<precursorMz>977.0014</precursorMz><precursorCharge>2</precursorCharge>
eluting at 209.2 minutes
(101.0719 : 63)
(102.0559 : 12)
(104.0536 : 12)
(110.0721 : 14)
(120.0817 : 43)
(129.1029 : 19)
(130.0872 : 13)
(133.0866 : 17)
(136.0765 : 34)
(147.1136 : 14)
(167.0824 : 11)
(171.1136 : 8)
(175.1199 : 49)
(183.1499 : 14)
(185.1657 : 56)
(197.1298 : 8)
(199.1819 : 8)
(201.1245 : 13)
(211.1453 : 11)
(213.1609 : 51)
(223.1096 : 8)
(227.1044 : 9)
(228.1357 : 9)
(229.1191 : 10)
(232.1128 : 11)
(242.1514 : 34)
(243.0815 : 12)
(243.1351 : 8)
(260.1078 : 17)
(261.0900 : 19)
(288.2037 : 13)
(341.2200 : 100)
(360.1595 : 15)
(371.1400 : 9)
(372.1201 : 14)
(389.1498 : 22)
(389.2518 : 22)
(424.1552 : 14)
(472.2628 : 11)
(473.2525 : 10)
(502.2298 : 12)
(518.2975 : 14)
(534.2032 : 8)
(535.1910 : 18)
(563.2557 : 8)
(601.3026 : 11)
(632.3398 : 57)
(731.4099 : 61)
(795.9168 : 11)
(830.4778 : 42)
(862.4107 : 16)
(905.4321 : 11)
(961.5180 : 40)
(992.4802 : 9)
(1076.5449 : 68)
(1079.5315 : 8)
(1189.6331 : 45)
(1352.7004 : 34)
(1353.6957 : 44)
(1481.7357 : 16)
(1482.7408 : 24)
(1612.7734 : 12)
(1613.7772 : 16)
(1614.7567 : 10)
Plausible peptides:
- LVQMEYLDMVVNETLR - 99%
Mods: none | Formula: C85H141N21O27S2 | Theoretical neutral mass: 1951.9747 Da | Precursor mass error: +6.9 ppm | Intensity explained: 76% | Source protein: Cytochrome P450 3A43 (CYP3A43, Q9HB55) | Observed mass: 1951.988 Da | Residues whose order the peaks leave open: L1-V2
Interpreted peaks:
101.0719 imm. Q
102.0559 imm. E
104.0536 imm. M
136.0765 imm. Y
175.1199 y1
185.1657 a2
201.1245 internal-LD-CO
213.1609 b2
228.1357 internal-VQ
229.1191 internal-LD
232.1128 internal-QM-CO
243.0815 internal-ME-H2O
260.1078 internal-QM
261.0900 internal-ME
288.2037 y2
341.2200 b3
360.1595 internal-LDM
371.1400 internal-QME-H2O
389.1498 internal-QME
389.2518 y3
424.1552 internal-MEY
472.2628 b4
518.2975 y4
601.3026 b5
632.3398 y5
731.4099 y6
830.4778 y7
862.4107 y14-NH3(2+)
961.5180 y8
992.4802 b8
1076.5449 y9
1189.6331 y10
1352.7004 y11
1353.6957 y11 M+1
1481.7357 y12
1482.7408 y12 M+1
1612.7734 y13
1613.7772 y13 M+1

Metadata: Organism: Homo sapiens. The data were collected using HCD fragmentation.